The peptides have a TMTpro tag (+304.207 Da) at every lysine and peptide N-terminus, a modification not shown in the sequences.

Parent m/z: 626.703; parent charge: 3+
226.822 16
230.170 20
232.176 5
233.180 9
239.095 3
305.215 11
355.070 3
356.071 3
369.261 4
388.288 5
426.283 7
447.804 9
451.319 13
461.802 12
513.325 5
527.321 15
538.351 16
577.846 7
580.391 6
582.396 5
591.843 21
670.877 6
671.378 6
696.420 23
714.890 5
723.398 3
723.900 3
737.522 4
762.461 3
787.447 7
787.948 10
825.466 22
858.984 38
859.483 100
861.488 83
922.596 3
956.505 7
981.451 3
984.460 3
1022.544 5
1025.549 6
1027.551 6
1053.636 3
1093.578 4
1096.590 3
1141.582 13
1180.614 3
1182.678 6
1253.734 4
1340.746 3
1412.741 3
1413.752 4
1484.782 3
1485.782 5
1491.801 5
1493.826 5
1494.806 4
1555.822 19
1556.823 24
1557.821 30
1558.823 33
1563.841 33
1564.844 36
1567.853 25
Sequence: KGGAMEASSK (confidence 99%)
Modified residues: only the fixed ones; Molecular formula: C62[13C]21H143N15[15N]6O24S; Calculated monoisotopic mass: 1877.0862 Da; Explained intensity: 24%; Backbone bonds with an ion: 7 of 9; Source protein: DUF4286 domain-containing protein (Bd0698, Q6MPZ0); Residues: 45-54; Stretches of unproven order: A7-S8
Fragment matches: y4 = 696.420, y5 = 825.466, b6 2+ = 591.843, y2 = 538.351, b5 2+ = 527.321, y9 = 1141.582, y1 = 451.319, b4 2+ = 461.802, tag ion = 305.215, b3 2+ = 426.283, y6 = 956.505, b8 2+ 13C = 671.378, b8 2+ = 670.877, b6 = 1182.678, b1 = 737.522, b1 2+ = 369.261, b4 = 922.596, b5 = 1053.636, b8 = 1340.746

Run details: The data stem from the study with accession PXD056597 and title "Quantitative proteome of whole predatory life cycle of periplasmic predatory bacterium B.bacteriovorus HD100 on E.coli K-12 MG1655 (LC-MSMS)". Sample from Bdellovibrio bacteriovorus HD100. Experimental condition: strain: HD100 and K-12 MG1655; material: cell pellet; genotype: wild type; medium: Ca/HEPES buffer. Enzyme used for proteolysis: trypsin. The instrument used was Orbitrap Fusion Lumos.